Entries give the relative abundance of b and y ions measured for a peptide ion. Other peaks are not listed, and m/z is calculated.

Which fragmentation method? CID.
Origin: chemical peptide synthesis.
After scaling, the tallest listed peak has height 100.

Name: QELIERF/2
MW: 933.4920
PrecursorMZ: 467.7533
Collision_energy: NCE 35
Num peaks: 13
166.086 24 y1
258.108 8 b2
322.187 100 y2
339.203 23 y5²⁺
371.193 16 b3
385.214 31 b6²⁺
403.724 2 y6²⁺
451.230 10 y3
484.277 8 b4
564.314 34 y4
613.319 2 b5
677.398 16 y5
769.420 18 b6

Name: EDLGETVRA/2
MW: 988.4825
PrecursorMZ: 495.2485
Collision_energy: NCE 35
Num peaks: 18
245.077 9 b2
246.156 18 y2
288.161 2 y5²⁺
345.224 21 y3
358.161 8 b3
373.214 21 y7²⁺
415.182 13 b4
430.727 6 y8²⁺
446.272 99 y4
450.725 100 b8²⁺
544.225 9 b5
575.315 18 y5
632.336 45 y6
645.273 3 b6
744.341 3 b7
745.420 15 y7
860.447 5 y8
900.442 2 b8

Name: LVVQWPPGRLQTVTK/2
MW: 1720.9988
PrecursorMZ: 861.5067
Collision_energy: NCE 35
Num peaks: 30
312.228 2 b3
347.229 2 y3
440.287 4 b4
448.277 4 y4
548.827 4 y10²⁺
576.335 2 y5
626.366 15 b5
637.872 2 b11²⁺
641.867 9 y11²⁺
688.396 4 b12²⁺
689.419 5 y6
705.896 10 y12²⁺
723.419 3 b6
737.930 3 b13²⁺
755.430 23 y13²⁺
788.454 2 b14²⁺
804.965 8 y14²⁺
820.472 5 b7
845.520 8 y7
902.542 2 y8
999.595 10 y9
1033.594 9 b9
1096.647 100 y10
1146.678 4 b10
1274.737 8 b11
1282.727 14 y11
1375.784 3 b12
1410.785 2 y12
1474.853 15 b13
1575.901 3 b14

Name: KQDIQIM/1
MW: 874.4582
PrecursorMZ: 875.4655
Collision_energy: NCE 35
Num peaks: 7
257.161 1 b2
372.188 6 b3
485.272 21 b4
613.330 20 b5
619.312 3 y5
726.414 100 b6
747.371 7 y6

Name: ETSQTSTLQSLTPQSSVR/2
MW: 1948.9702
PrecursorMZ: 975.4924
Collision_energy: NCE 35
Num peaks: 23
361.219 3 y3
448.251 3 y4
547.236 3 b5
551.796 1 y10²⁺
576.310 2 y5
673.363 100 y6
752.902 1 y14²⁺
774.410 55 y7
816.931 5 y15²⁺
848.400 5 b8
887.495 12 y8
910.971 2 y17²⁺
1063.490 3 b10
1102.585 15 y10
1176.574 12 b11
1215.669 7 y11
1277.622 25 b12
1316.717 8 y12
1403.749 7 y13
1502.733 3 b14
1504.797 5 y14
1589.765 2 b15
1775.866 2 b17

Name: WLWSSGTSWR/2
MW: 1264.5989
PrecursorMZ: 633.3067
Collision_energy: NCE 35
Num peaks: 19
300.171 25 b2
361.198 4 y2
390.685 2 y7²⁺
448.230 8 y3
483.725 8 y8²⁺
486.250 17 b3
540.267 1 y9²⁺
549.278 6 y4
573.282 10 b4
606.299 26 y5
660.314 3 b5
693.331 21 y6
717.336 2 b6
780.363 47 y7
818.383 2 b7
905.415 1 b8
966.443 100 y8
1079.527 3 y9
1091.495 1 b9

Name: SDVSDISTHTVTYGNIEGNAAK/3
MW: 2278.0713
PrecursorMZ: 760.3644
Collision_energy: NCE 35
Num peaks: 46
218.150 1 y2
289.187 2 y3
302.135 1 b3
389.167 2 b4
403.230 5 y4
408.714 3 y8²⁺
460.251 25 y5
504.194 4 b5
518.757 18 y10²⁺
522.236 10 b10²⁺
569.280 33 y11²⁺
571.770 13 b11²⁺
589.294 71 y6
617.278 7 b6
618.815 2 y12²⁺
622.294 25 b12²⁺
669.338 4 y13²⁺
702.378 27 y7
703.825 22 b13²⁺
704.310 9 b7
732.336 34 b14²⁺
737.868 5 y14²⁺
788.392 7 y15²⁺
789.358 24 b15²⁺
805.357 1 b8
816.421 29 y8
831.908 20 y16²⁺
845.900 100 b16²⁺
873.442 61 y9
888.450 10 y17²⁺
910.421 24 b17²⁺
938.932 19 b18²⁺
942.416 5 b9
945.963 5 y18²⁺
989.479 25 y19²⁺
995.953 14 b19²⁺
1031.472 28 b20²⁺
1036.506 18 y10
1039.013 14 y20²⁺
1043.464 11 b10
1066.990 30 b21²⁺
1137.553 39 y11
1142.532 37 b11
1243.580 16 b12
1406.643 4 b13
1463.665 2 b14

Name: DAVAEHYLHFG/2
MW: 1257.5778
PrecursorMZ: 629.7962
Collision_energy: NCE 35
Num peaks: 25
187.071 2 b2
223.108 7 y2
286.140 11 b3
312.143 6 b6²⁺
357.177 4 b4
360.167 15 y3
387.190 6 y6²⁺
450.217 2 b8²⁺
451.711 2 y7²⁺
473.251 7 y4
486.219 4 b5
487.230 30 y8²⁺
518.746 100 b9²⁺
536.764 41 y9²⁺
572.283 15 y10²⁺
592.280 44 b10²⁺
623.278 2 b6
636.314 4 y5
773.373 25 y6
786.342 10 b7
899.426 36 b8
902.416 16 y7
973.453 30 y8
1036.485 22 b9
1072.521 2 y9

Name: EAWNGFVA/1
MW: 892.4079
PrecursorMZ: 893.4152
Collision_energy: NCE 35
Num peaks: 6
501.209 5 b4
507.256 4 y5
558.231 4 b5
693.336 9 y6
705.299 39 b6
804.367 100 b7

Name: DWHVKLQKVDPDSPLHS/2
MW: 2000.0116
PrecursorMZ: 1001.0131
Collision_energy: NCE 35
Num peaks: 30
439.172 14 b3
453.246 7 y4
538.241 12 b4
540.278 25 y5
655.305 2 y6
666.336 5 b5
731.378 2 b12²⁺
732.396 2 y13²⁺
752.357 94 y7
779.420 8 b6
781.930 2 y14²⁺
850.460 15 y15²⁺
867.384 17 y8
879.962 4 b15²⁺
907.478 12 b7
943.500 44 y16²⁺
948.492 57 b16²⁺
966.453 11 y9
1035.573 7 b8
1094.548 11 y10
1134.642 25 b9
1222.606 6 y11
1249.669 100 b10
1335.690 16 y12
1346.722 3 b11
1461.749 26 b12
1463.785 17 y13
1548.781 7 b13
1562.854 5 y14
1758.917 3 b15